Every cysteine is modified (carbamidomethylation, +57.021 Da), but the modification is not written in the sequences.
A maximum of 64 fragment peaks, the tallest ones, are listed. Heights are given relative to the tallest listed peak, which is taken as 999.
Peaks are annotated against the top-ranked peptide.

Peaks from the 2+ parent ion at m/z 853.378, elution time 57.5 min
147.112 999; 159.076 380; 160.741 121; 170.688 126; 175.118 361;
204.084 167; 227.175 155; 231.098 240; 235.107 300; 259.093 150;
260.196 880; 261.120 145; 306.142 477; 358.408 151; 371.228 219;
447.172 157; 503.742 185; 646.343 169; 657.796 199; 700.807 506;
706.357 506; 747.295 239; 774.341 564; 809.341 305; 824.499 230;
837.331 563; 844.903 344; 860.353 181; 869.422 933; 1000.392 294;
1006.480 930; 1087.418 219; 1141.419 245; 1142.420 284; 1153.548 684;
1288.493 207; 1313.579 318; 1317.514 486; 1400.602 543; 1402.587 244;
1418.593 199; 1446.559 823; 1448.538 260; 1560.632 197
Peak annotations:
y1 +K: 147.112
y2 +I: 260.196
y6: 706.357
y7 +Y: 869.422
y8 +H: 1006.480
y8++: 503.742
y9 +F: 1153.548
y10 +C: 1313.579
y11 +S: 1400.602
y11++: 700.807
y12++ +F: 774.341
b2 +SA: 159.076
b3 +F: 306.142
b7: 837.331
b8 +Y: 1000.392
b9 +S: 1087.418
b11 +TE: 1317.514
b12 +E: 1446.559
y3-H2O: 371.228
a7: 809.341
TE internal: 231.098
FS internal: 235.107
EE internal: 259.093
STEE internal: 447.172
Interpretation: SAFSCFHYSTEEIK (high, 99%)
Formula: C76H108N18O25S; Matched intensity: 73%; Bond coverage: 11 of 13; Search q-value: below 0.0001; Protein: Mitochondrial intermembrane space import and assembly protein 40 (CHCHD4, Q8N4Q1); Residues the ladder does not order: S1-A2, T10-E11

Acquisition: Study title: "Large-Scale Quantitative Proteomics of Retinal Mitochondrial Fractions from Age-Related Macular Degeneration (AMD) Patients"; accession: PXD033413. The material is from Homo sapiens. Recorded for this sample: material: retinal pigment epithelium, organelle-enriched fraction; clinical group: no AMD (Minnesota Grading System stage 1). Digestion was done with trypsin. Run on Orbitrap Fusion Lumos.